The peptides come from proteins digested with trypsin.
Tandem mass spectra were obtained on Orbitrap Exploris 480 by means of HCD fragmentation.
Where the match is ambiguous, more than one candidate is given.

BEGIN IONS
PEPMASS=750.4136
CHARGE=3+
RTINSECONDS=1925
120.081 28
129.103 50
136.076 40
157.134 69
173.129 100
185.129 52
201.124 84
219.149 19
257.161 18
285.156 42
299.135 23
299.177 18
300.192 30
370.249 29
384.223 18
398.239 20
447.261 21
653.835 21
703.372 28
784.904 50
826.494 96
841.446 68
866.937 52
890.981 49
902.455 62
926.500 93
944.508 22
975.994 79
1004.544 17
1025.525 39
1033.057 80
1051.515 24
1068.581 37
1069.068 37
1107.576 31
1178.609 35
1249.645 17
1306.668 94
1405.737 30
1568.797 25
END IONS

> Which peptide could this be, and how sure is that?
LAGGVAVLYVGAASEVEMKEKK
Est. probability: 99%
Lower-ranked matches: none close

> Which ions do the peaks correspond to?
129.103 -> y1-18, 136.076 -> immonium Y, 157.134 -> a2, 185.129 -> b2, 285.156 -> AGGV internal, 398.239 -> b5, 447.261 -> AVLY internal, 653.835 -> y12(2+), 703.372 -> y13(2+), 784.904 -> y14(2+), 841.446 -> y15(2+), 890.981 -> y16(2+), 926.500 -> y17(2+), 1004.544 -> y19(2+), 1033.057 -> y20(2+), 1068.581 -> y21(2+), 1107.576 -> y9, 1178.609 -> y10, 1249.645 -> y11, 1306.668 -> y12, 1405.737 -> y13, 1568.797 -> y14

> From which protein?
Chaperonin GroEL (groEL, F0RCC5, Cellulophaga lytica), residues 372 to 393.

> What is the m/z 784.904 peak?
That's y14(2+) at m/z 784.904, in other words the last 14 residues (YVGAASEVEMKEKK), charge 2+.

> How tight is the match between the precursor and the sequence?
Theoretical m/z 750.4118; mass error +2.3 ppm.